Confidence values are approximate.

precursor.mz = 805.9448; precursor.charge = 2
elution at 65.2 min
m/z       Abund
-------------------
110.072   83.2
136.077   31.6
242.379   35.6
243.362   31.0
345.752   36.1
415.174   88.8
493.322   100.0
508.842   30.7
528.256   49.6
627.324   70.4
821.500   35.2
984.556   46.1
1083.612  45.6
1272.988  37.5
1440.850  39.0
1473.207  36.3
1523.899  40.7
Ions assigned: [(493.322, "y(5)"), (821.500, "y(8)"), (984.556, "y(9)"), (1083.612, "y(10)"), (415.174, "b(3)"), (528.256, "b(4)"), (627.324, "b(5)"), (110.072, "Imm-H"), (136.077, "Imm-Y")]
Leading candidate: YNHLVYSQIPAAVK(+8.01)
Chance of being right: 90%
Lower-ranked matches: none in contention
Modifications: a heavy SILAC label on K14
Chemical formula: C69[13C]6H115N17[15N]2O20
Calculated mass: 1609.8708 Da
Precursor mass error: +2.6 ppm
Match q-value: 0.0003
Protein: E3 ubiquitin-protein ligase UBR5 (UBR5, O95071)
Organism: Homo sapiens

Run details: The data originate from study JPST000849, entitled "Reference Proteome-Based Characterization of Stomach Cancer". Sample organism: Homo sapiens. Sample details: strain: SNU-1; material: cells; health: stomach cancer; fraction: fraction 7. Cleavage enzyme: trypsin. The instrument was Q Exactive, and the fragmentation method was HCD.